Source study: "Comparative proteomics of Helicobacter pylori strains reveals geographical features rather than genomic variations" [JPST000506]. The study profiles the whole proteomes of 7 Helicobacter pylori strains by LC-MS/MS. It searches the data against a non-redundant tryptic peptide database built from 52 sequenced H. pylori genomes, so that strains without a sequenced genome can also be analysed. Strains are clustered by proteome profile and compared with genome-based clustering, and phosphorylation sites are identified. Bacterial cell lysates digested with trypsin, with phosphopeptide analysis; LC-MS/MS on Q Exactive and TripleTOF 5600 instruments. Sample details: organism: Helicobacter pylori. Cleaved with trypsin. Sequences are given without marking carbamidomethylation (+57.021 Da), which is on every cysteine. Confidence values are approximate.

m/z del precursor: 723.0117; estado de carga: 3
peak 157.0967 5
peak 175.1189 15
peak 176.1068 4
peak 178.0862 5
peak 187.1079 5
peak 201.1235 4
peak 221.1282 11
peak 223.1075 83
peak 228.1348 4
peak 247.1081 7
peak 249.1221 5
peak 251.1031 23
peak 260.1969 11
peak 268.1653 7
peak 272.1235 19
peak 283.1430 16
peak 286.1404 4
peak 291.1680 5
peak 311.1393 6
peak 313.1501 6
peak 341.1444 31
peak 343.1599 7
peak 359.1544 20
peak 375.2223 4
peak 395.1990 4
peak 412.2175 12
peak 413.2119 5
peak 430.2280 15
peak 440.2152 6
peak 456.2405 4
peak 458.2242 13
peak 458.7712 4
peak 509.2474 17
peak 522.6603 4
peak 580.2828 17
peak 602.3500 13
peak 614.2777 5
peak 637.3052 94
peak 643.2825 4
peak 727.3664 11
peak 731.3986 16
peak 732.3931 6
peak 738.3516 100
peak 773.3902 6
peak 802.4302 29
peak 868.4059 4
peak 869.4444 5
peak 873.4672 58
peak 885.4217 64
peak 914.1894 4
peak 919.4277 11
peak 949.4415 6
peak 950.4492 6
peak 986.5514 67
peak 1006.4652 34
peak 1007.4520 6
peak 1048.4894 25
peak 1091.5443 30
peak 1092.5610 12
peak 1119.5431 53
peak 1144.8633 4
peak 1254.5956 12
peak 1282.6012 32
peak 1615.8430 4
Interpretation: SYLGNREEGLYFTGANGYR (99%)
Mods: none; Formula: C96H139N27O31; Precursor mass error: +0.1 ppm; Bond coverage: 11 of 18; Measured neutral mass: 2166.013 Da; Residues the ladder does not order: S1-Y2, L3-E8, G17-Y18
Annotated peaks:
peak 157.0967 5 n/a
peak 175.1189 15 y1
peak 176.1068 4 n/a
peak 178.0862 5 n/a
peak 187.1079 5 n/a
peak 201.1235 4 n/a
peak 221.1282 11 int. FT-28
peak 223.1075 83 a2
peak 228.1348 4 n/a
peak 247.1081 7 n/a
peak 249.1221 5 int. FT
peak 251.1031 23 b2
peak 260.1969 11 n/a
peak 268.1653 7 n/a
peak 272.1235 19 n/a
peak 283.1430 16 int. YF-28
peak 286.1404 4 n/a
peak 291.1680 5 n/a
peak 311.1393 6 int. YF
peak 313.1501 6 n/a
peak 341.1444 31 n/a
peak 343.1599 7 n/a
peak 359.1544 20 n/a
peak 375.2223 4 n/a
peak 395.1990 4 y3
peak 412.2175 12 n/a
peak 413.2119 5 n/a
peak 430.2280 15 n/a
peak 440.2152 6 n/a
peak 456.2405 4 n/a
peak 458.2242 13 n/a
peak 458.7712 4 n/a
peak 509.2474 17 y4
peak 522.6603 4 n/a
peak 580.2828 17 y5
peak 602.3500 13 n/a
peak 614.2777 5 n/a
peak 637.3052 94 y6
peak 643.2825 4 n/a
peak 727.3664 11 n/a
peak 731.3986 16 n/a
peak 732.3931 6 n/a
peak 738.3516 100 y7
peak 773.3902 6 n/a
peak 802.4302 29 n/a
peak 868.4059 4 n/a
peak 869.4444 5 n/a
peak 873.4672 58 n/a
peak 885.4217 64 y8
peak 914.1894 4 n/a
peak 919.4277 11 n/a
peak 949.4415 6 b8
peak 950.4492 6 y17-17^2
peak 986.5514 67 n/a
peak 1006.4652 34 b9
peak 1007.4520 6 n/a
peak 1048.4894 25 y9
peak 1091.5443 30 a10
peak 1092.5610 12 n/a
peak 1119.5431 53 b10
peak 1144.8633 4 n/a
peak 1254.5956 12 n/a
peak 1282.6012 32 b11
peak 1615.8430 4 n/a
Probable second peptide in the scan: VGDSVIAAEGGLDIK, charge 2, m/z 722.39; its peaks: 157.10 -> b2; 260.20 -> y2; 272.12 -> b3; 359.15 -> b4; 375.22 -> y3; 458.22 -> b5; 602.35 -> y6; 731.40 -> y7; 802.43 -> y8; 873.47 -> y9; 986.55 -> y10